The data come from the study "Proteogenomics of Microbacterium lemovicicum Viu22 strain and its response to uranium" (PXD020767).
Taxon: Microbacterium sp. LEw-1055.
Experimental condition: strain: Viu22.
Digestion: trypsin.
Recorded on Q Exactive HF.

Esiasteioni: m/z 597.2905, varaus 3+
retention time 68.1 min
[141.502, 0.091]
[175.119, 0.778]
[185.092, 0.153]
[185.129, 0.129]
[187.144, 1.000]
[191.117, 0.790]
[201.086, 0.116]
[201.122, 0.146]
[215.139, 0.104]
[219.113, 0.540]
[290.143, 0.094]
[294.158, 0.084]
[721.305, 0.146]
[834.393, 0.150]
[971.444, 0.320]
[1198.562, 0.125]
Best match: FAEMLAGVHLNTSEDR
Chance of being right: 90%
PTMs: none
Mass error: +1.8 ppm
Share of listed intensity explained: 67%
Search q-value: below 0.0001
What each peak is: 175.119 [y1] | 290.143 [y2] | 721.305 [y6] | 834.393 [y7] | 971.444 [y8] | 1198.562 [y11] | 219.113 [b2] | 191.117 [a2] | 185.129 [LA internal] | 201.086 [AE internal]